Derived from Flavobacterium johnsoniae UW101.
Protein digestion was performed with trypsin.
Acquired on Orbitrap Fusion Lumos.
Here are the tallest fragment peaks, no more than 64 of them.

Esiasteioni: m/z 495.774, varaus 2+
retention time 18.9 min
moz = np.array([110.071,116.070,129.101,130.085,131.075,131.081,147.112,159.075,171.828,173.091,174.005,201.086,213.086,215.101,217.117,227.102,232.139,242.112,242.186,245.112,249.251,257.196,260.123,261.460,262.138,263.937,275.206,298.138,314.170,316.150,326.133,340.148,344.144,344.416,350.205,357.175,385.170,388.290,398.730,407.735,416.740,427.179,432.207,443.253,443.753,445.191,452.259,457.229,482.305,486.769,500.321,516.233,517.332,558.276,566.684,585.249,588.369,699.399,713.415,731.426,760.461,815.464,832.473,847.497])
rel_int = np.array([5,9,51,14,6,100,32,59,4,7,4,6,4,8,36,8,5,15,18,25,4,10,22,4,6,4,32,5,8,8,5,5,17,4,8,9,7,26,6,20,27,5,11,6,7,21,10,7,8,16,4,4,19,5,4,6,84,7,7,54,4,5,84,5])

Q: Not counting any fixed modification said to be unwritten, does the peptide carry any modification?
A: Yes, it is modified: methylation on E4.

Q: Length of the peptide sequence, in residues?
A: 9 residues in total.

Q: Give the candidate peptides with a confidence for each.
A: SATE(+14.02)AEIKK
P(correct): 0.90

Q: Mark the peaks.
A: [(131.08, "a2"), (832.47, "y7"), (588.37, "y5"), (159.08, "b2"), (731.43, "y6"), (129.10, "y1-H2O"), (217.12, "internal TE(+14.02)-CO"), (147.11, "y1"), (275.21, "y2"), (416.74, "y7++"), (388.29, "y3"), (245.11, "internal TE(+14.02)"), (260.12, "b3"), (445.19, "internal TE(+14.02)AE"), (407.74, "y7-H2O++"), (517.33, "y4"), (242.19, "internal IK"), (344.14, "internal E(+14.02)AE"), (486.77, "precursor-H2O++"), (242.11, "b3-H2O"), (130.09, "y1-NH3"), (452.26, "y8++"), (257.20, "y2-H2O"), (227.10, "internal TE(+14.02)-H2O"), (316.15, "internal ATE(+14.02)"), (215.10, "internal E(+14.02)A"), (314.17, "internal AEI"), (457.23, "internal E(+14.02)AEI"), (385.17, "b4-H2O"), (173.09, "internal AT"), (713.42, "y6-H2O"), (585.25, "b6-H2O"), (201.09, "internal AE"), (443.25, "y8-H2O++"), (298.14, "internal ATE(+14.02)-H2O"), (326.13, "internal E(+14.02)AE-H2O")]

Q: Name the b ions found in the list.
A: b2 and b3.

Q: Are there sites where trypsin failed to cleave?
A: n = 1; after K8.